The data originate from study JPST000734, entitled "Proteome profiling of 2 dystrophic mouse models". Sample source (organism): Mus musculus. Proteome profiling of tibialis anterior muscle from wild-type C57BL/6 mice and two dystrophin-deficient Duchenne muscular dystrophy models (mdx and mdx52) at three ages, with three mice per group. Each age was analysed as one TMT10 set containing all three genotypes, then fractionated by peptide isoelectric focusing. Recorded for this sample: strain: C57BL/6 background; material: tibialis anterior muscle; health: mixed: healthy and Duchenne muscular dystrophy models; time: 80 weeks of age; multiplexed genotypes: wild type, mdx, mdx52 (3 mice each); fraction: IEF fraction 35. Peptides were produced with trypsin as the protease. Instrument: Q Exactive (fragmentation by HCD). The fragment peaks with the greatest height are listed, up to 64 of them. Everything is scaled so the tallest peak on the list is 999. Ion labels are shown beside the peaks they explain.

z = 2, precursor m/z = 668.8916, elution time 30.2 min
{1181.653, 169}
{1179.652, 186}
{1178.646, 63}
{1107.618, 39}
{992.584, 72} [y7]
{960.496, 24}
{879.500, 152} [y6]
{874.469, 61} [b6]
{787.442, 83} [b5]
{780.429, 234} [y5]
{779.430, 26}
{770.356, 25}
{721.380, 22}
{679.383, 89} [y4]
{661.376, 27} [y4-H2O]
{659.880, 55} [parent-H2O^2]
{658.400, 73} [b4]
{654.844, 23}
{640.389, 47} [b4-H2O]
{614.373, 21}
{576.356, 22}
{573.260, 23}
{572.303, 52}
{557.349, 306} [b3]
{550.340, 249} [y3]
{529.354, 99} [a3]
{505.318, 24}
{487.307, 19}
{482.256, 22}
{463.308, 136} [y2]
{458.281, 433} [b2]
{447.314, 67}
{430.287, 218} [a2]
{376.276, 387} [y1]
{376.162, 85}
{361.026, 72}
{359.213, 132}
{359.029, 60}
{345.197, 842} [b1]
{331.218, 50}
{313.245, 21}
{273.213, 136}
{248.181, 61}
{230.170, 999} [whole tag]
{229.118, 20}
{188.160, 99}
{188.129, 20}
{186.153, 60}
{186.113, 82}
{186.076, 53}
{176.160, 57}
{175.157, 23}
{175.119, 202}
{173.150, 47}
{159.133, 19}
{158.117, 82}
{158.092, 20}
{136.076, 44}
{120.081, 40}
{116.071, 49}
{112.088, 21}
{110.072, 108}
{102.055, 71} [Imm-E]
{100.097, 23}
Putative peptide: [TMT6plex]-DIVTESSK[TMT6plex], 0.99
Modified residues: a TMT 6/10/11-plex tag on the N-terminus and a TMT 6/10/11-plex tag on K8; Molecular formula: C52[13C]8H103N11[15N]2O20; Matched intensity: 65%; Backbone bonds with an ion: 7 of 7; Protein: Protein VAC14 homolog (Vac14, Q80WQ2); Residues: 163-170; Taxon: Mus musculus; Neutral mass: 1335.769 Da; Residues whose order the peaks leave open: none